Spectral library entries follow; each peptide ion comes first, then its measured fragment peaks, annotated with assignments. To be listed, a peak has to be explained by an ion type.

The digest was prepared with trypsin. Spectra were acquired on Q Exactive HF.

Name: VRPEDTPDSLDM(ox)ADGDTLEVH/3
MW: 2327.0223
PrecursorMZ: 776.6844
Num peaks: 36
120.081 19 b2-NH3(2+)
156.077 100 y1
173.128 21 SL-CO internal
185.092 11 PD-CO internal
187.144 11 TL-CO internal
197.127 12 TL-H2O internal
201.123 17 SL internal
213.088 28 PD internal
215.139 15 TL internal
227.103 10 PE internal
239.150 44 b2-NH3
240.132 9 y4-H2O(2+)
255.145 48 y2
256.176 28 b2
263.069 26 DM(ox) internal
282.108 13 PDS-H2O internal
300.120 17 PDS internal
366.176 11 y3-H2O
384.190 24 y3
482.273 10 b4
497.274 9 y4
528.229 15 PDSLD internal
597.298 65 b5
598.314 34 y5
670.353 13 a6
680.334 12 b6-H2O
698.346 61 b6
770.365 19 y7
885.391 21 y8
910.427 59 b8
956.432 20 y9
979.445 30 b9-H2O
997.461 31 b9
1082.542 17 a10
1110.538 12 b10
1225.574 28 b11
How sure: confident

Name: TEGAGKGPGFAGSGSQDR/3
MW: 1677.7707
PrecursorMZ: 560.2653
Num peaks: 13
120.081 29 F immonium
155.082 13 GP internal
175.119 55 y1
186.124 45 GK internal
203.102 100 a2
231.098 29 b2
562.265 19 y5
649.289 17 y6
706.309 46 y7
777.341 33 y8
981.434 21 y10
1078.480 22 y11
1135.503 38 y12
How sure: confident

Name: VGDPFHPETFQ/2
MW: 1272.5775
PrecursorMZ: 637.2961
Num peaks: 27
120.081 100 F immonium
129.102 43 a2
130.050 87 y1-NH3
147.076 87 y1
157.097 16 b2
185.091 7 DP-CO internal
199.108 11 PE-CO internal
213.087 8 DP internal
227.102 17 PE internal
235.118 13 HP internal
244.131 6 a3
272.124 16 b3
294.144 26 y2
310.140 12 PET-H2O internal
328.150 17 PET internal
346.151 9 HPE-H2O internal
364.162 15 HPE internal
382.188 39 PFH internal
475.219 6 PETF internal
497.211 10 DPFH internal
603.278 6 y5-H2O
621.285 22 y5
625.313 19 a6
653.304 22 b6
740.338 6 y6-H2O
962.433 6 b9-H2O
1002.474 6 y8
How sure: confident

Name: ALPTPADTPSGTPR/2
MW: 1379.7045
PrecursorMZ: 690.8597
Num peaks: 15
157.133 37 a2
175.119 37 y1
185.127 12 b2
272.172 17 y2
284.123 27 PAD internal
385.173 14 TPAD internal
499.747 12 y10(2+)
517.271 32 y5
614.325 88 y6
697.370 13 y7-H2O
715.377 55 y7
830.398 40 y8
901.436 27 y9
998.483 100 y10
1196.575 15 y12
How sure: confident

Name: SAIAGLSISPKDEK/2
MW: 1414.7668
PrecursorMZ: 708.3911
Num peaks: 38
129.102 88 y1-H2O
130.087 15 y1-NH3
131.081 22 a2
143.118 11 GL-CO internal
147.113 18 y1
157.097 11 SP-CO internal
157.134 18 AI-CO internal
159.076 34 b2
171.113 12 GL internal
173.129 12 LS-CO internal
183.112 8 LS-H2O internal
185.092 10 SP internal
185.129 14 AI internal
201.123 18 LS internal
226.155 35 PK internal
242.149 20 IAG internal
254.150 8 b3-H2O
258.145 24 y2-H2O
272.159 58 b3
276.155 14 y2
313.187 17 SPK internal
341.182 15 PKD internal
343.198 9 b4
372.225 20 a5
382.208 12 b5-H2O
391.184 17 y3
400.218 20 b5
428.214 11 SPKD internal
470.226 12 PKDE internal
598.323 11 y5-H2O
616.330 100 y5
703.365 57 y6
798.441 11 y7-H2O
816.445 13 y7
903.479 50 y8
1016.556 18 y9
1073.580 41 y10
1144.620 37 y11
How sure: confident